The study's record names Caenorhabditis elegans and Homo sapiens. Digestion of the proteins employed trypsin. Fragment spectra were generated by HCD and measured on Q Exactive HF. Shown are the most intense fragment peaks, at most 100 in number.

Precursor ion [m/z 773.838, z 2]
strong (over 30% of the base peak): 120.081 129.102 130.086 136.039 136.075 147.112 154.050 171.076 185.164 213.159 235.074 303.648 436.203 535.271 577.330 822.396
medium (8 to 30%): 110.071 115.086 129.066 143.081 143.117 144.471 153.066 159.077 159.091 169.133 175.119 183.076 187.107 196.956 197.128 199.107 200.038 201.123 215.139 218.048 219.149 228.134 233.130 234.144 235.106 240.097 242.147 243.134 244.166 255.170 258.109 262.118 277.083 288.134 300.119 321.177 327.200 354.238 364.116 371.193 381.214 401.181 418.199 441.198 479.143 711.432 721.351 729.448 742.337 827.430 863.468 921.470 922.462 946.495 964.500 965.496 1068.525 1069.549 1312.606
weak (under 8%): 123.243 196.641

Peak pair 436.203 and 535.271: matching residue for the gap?
gap=99.068; residue=valine (V); residue mass=99.068

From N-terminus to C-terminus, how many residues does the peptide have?
The peptide has 13 residues.

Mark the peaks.
| m/z | ion |
|---|---|
| 147.112 | y1 |
| 234.144 | y2 |
| 321.177 | y3 |
| 436.203 | y4 |
| 535.271 | y5 |
| 721.351 | y6 |
| 822.396 | y7 |
| 921.470 | y8 |
| 1068.525 | y9 |
| 1312.606 | y11 |
| 235.074 | b2 |
| 364.116 | b3 |
| 479.143 | b4 |
| 129.102 | y1-H2O |
| 130.086 | y1-NH3 |
| 418.199 | y4-H2O |
| 171.076 | b2-CH4SO |
| 300.119 | b3-CH4SO |
| 401.181 | int(WVD) |
| 120.081 | F immonium |
| 159.091 | W immonium |

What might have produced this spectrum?
SM(ox)EDFVTWVDSSK, probability 99%

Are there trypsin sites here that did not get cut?
No site was missed.

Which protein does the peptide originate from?
U3 small nucleolar ribonucleoprotein protein IMP3 (IMP3, Q9NV31, Homo sapiens), residues 153 to 165.

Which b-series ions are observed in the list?
b2, b3 and b4.